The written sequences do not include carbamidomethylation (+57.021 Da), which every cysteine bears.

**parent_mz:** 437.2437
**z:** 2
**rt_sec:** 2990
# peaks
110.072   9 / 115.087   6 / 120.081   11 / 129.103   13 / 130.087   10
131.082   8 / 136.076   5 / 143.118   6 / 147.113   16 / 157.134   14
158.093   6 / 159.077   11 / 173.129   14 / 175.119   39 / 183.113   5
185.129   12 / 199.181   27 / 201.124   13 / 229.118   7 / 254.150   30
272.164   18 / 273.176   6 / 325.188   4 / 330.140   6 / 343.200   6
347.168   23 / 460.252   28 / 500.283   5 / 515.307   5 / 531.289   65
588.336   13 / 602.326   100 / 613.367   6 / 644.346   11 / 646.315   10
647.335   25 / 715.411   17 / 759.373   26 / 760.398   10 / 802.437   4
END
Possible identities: {"ASIAAIGDR": "99%"}
Formula: C36H64N12O13
Precursor error: +1.4 ppm
Bond coverage: 7 of 8
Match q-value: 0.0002
Protein match: Myosin-6 (MYH6, P13533)
Location: 196-204
Precursor neutral mass: 872.473 Da
Order taken from the database: G7-D8
Peak identities: 131.082 is a2; 157.134 is internal IA-CO; 158.093 is y1-NH3; 159.077 is b2; 173.129 is internal SI-CO; 175.119 is y1; 183.113 is internal SI-H2O; 185.129 is internal IA; 201.124 is internal SI; 254.150 is b3-H2O; 272.164 is b3; 325.188 is b4-H2O; 330.140 is y3-NH3; 343.200 is b4; 347.168 is y3; 460.252 is y4; 531.289 is y5; 602.326 is y6; 715.411 is y7; 802.437 is y8

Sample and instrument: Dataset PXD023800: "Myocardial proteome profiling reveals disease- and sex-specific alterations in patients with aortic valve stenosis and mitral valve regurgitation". Sample from Homo sapiens. Conditions of this sample: run type: pooled QC; method: Q Exactive HF-X, label-free data-dependent acquisition, unfractionated. The protease here was trypsin. Fragmentation by HCD.